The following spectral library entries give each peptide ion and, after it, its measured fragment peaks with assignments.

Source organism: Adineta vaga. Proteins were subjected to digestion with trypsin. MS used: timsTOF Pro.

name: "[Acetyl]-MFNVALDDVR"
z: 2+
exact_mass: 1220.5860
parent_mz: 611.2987
mz: [211.105, 246.125, 262.119, 274.186, 297.201, 310.215, 316.168, 328.708, 330.212, 338.208, 348.196, 361.220, 369.708, 377.219, 385.275, 385.732, 387.205, 389.214, 390.151, 423.299, 435.173, 437.161, 451.293, 460.290, 487.215, 501.294, 504.242, 507.756, 515.766, 520.306, 520.318, 534.238, 551.328, 554.327, 559.356, 565.336, 566.337, 587.308, 602.857, 603.285, 603.330, 617.324, 638.394, 639.383, 656.409, 657.382, 662.388, 688.362, 725.434, 728.466, 753.428, 770.451, 781.418, 787.404, 787.433, 866.509, 883.537, 884.443, 894.503, 901.474, 963.516, 1031.495, 1032.519, 1048.537]
intensity: [2, 2, 3, 8, 2, 4, 5, 5, 2, 12, 2, 9, 2, 2, 2, 2, 2, 3, 2, 4, 6, 2, 5, 10, 2, 2, 13, 1, 2, 2, 2, 3, 3, 2, 7, 3, 3, 2, 2, 2, 2, 20, 2, 3, 100, 2, 5, 61, 3, 2, 4, 41, 13, 2, 20, 2, 8, 2, 3, 16, 2, 2, 5, 3]
annotation: [null, null, null, "y2", null, null, null, null, null, null, null, null, null, null, null, null, null, "y3", null, null, "b3", null, null, null, "y4-NH3", null, "y4", null, "y9-H2O(2+)", null, null, "b4", null, null, null, null, null, null, null, null, null, "y5", null, null, null, null, null, "y6", null, null, null, null, null, null, "y7", null, null, "y8-NH3", null, "y8", null, null, null, "y9"]
Probability: 99%

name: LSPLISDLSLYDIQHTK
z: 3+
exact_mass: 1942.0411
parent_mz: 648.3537
mz: [298.178, 316.152, 324.231, 357.180, 385.174, 385.219, 393.252, 403.185, 411.261, 429.233, 452.731, 457.245, 496.251, 498.258, 506.337, 508.278, 509.275, 513.280, 514.275, 516.270, 526.288, 547.298, 575.647, 581.651, 584.790, 595.284, 609.330, 612.313, 613.320, 621.340, 624.279, 626.361, 639.372, 657.300, 666.834, 687.339, 698.406, 701.355, 708.395, 710.365, 723.382, 726.403, 737.357, 741.389, 764.372, 766.900, 794.086, 795.423, 800.420, 815.443, 821.473, 823.440, 839.492, 871.975, 872.472, 904.453, 913.505, 916.496, 1010.553, 1017.531, 1017.548, 1022.514, 1104.571, 1105.561]
intensity: [10, 17, 18, 13, 18, 24, 18, 17, 22, 16, 28, 11, 13, 27, 14, 12, 10, 41, 15, 17, 58, 36, 11, 57, 9, 9, 11, 19, 39, 12, 19, 35, 32, 11, 9, 9, 9, 11, 44, 30, 9, 58, 12, 100, 11, 39, 16, 14, 13, 11, 17, 24, 21, 31, 51, 97, 20, 11, 11, 14, 11, 10, 26, 16]
annotation: ["b3", "int ISD", "int PLI", "int DIQ", null, "y3", "b4-H2O", "int SDLS", "b4", "int LISD", "y7(2+)", null, "y4-NH3", null, "b5-H2O", null, "y8(2+)", "y4", null, null, "int PLISD", null, null, "y15(3+)", null, null, "y10(2+)", null, null, null, null, "y5", "int PLISDL", null, "y11(2+)", null, "a7", "y12-H2O(2+)", "b7-H2O", "y12(2+)", "y6-H2O", "b7", null, "y6", null, "y13(2+)", null, null, null, null, "b8-H2O", "y14(2+)", "b8", "y15(2+)", "y15(2+) iso1", "y7", null, null, null, "y8", null, null, "y9", null]
Probability: 99%

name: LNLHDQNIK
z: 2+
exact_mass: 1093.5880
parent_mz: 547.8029
mz: [288.204, 316.119, 341.220, 347.189, 358.136, 365.194, 374.240, 377.697, 416.724, 433.727, 434.238, 439.230, 450.283, 465.230, 465.727, 473.737, 474.233, 474.739, 478.275, 482.256, 482.749, 484.287, 485.272, 491.261, 495.201, 497.246, 502.302, 511.267, 522.279, 534.692, 539.287, 539.789, 576.281, 580.282, 582.292, 593.307, 601.302, 608.279, 617.326, 625.305, 651.323, 668.348, 672.806, 673.069, 677.297, 692.335, 704.340, 705.289, 721.364, 722.317, 737.368, 754.386, 756.376, 781.431, 790.388, 807.401, 807.434, 818.386, 835.405, 852.466, 867.463, 868.472, 981.511, 992.481]
intensity: [11, 13, 12, 9, 20, 8, 14, 48, 8, 8, 26, 11, 13, 8, 9, 9, 11, 13, 12, 15, 10, 9, 16, 38, 9, 16, 20, 12, 9, 9, 12, 14, 10, 24, 9, 12, 8, 40, 74, 9, 15, 34, 11, 10, 16, 9, 14, 9, 43, 19, 10, 100, 9, 15, 11, 16, 8, 13, 65, 32, 30, 38, 41, 29]
annotation: [null, null, "b3", null, "int DQN", "int NLH", "y3", "y6(2+)", null, null, "y7(2+)", null, "a4", null, null, null, null, null, "b4", "y8-H2O(2+)", "y8-NH3(2+)", "y4-H2O", "y4-NH3", "y8(2+)", null, null, "y4", null, null, null, "precursor-NH3(2+)", "precursor-NH3(2+) iso1", "b5-NH3", null, null, "b5", null, null, "y5", null, null, null, null, null, null, null, "b6-NH3", null, "b6", null, "y6-NH3", "y6", null, null, null, null, null, "b7-NH3", "b7", null, "y7", null, "y8", null]
Probability: 99%

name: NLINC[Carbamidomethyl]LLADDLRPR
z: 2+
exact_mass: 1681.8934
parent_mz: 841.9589
mz: [272.170, 341.222, 356.190, 357.198, 369.180, 385.255, 388.169, 426.162, 439.231, 455.269, 456.224, 458.189, 501.253, 512.242, 524.331, 525.338, 535.320, 541.358, 570.811, 573.286, 598.267, 614.336, 615.291, 615.329, 637.366, 638.360, 639.352, 656.386, 665.369, 671.849, 685.321, 688.324, 711.351, 718.837, 727.842, 728.348, 728.385, 754.393, 755.385, 767.396, 768.394, 771.411, 772.415, 776.429, 784.934, 796.443, 802.344, 821.948, 825.420, 832.947, 833.438, 833.943, 843.909, 866.451, 867.488, 915.440, 938.503, 955.534, 1027.533, 1051.594, 1070.621, 1126.540, 1142.554, 1325.671]
intensity: [18, 14, 13, 5, 4, 5, 9, 4, 4, 9, 7, 7, 5, 5, 5, 5, 4, 100, 5, 5, 7, 7, 18, 5, 5, 6, 15, 61, 4, 10, 5, 6, 5, 6, 5, 6, 29, 12, 5, 6, 9, 7, 9, 5, 11, 12, 6, 4, 27, 6, 27, 42, 4, 6, 5, 4, 15, 17, 7, 5, 5, 12, 11, 5]
annotation: ["y2", "b3", null, null, null, null, null, null, null, "b4", null, null, "int LINC[Carbamidomethyl]", null, "y4-NH3", null, null, "y4", null, null, "b5-NH3", null, "b5", null, null, null, "y5-NH3", "y5", null, "y11(2+)", null, null, "b6-NH3", null, null, null, "b6", "y6-NH3", null, null, null, "y6", null, "y13-NH3(2+)", "y13(2+)", null, null, null, "y7-NH3", "precursor-H2O(2+)", "precursor-NH3(2+)", "precursor-NH3(2+) iso1", null, null, null, null, "y8-NH3", "y8", "b9", "y9-NH3", null, null, "b10", "y11-NH3"]
Probability: 99%